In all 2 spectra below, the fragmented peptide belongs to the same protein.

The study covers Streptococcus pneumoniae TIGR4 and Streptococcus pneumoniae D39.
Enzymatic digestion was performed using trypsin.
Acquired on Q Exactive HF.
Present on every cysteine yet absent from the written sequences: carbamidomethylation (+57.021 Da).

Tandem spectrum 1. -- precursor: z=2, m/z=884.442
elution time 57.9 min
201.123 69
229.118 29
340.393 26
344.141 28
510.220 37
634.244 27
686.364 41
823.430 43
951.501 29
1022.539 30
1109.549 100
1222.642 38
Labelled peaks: 686.364 (y(6)+), 823.430 (y(7)+), 951.501 (y(8)+), 1022.539 (y(9)+), 1109.549 (y(10)+), 1222.642 (y(11)+), 229.118 (b(2)+), 344.141 (b(3)+), 201.123 (a(2)+)
Leading candidate: DIDTTISAQHFGHAVR
Probability correct: 0.99

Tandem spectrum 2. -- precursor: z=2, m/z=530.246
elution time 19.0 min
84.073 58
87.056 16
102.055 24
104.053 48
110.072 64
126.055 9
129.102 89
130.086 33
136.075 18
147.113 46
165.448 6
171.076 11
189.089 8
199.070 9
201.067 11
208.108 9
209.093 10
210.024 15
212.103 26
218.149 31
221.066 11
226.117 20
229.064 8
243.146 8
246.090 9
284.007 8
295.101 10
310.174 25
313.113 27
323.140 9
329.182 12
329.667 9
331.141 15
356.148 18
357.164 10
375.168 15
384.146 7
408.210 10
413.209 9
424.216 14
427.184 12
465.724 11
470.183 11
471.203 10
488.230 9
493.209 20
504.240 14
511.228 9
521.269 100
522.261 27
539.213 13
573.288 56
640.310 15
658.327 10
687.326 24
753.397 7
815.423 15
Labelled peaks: 147.113 (y(1)+), 310.174 (y(2)+), 424.216 (y(3)+), 521.269 (y(4)+), 658.327 (y(5)+), 329.667 (y(5)++), 465.724 (y(8)++), 539.213 (b(5)+), 129.102 (y(1)-H2O+), 130.086 (y(1)-NH3+), 504.240 (y(4)-NH3+), 199.070 (b(2)-H2O+), 313.113 (b(3)-H2O+), 384.146 (b(4)-H2O+), 102.055 (a(1)+), 189.089 (a(2)+), 87.056 (immonium N), 110.072 (immonium H), 136.075 (immonium Y)
Leading candidate: ESNAHPNYK
Probability correct: 0.99

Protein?
Probable nitronate monooxygenase (fabK, A0A0H2ZNM6, Streptococcus pneumoniae).

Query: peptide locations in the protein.
ESNAHPNYK (199-207), DIDTTISAQHFGHAVR (215-230).

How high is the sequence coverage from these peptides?
The protein has 324 residues and they cover 25 of them (8%).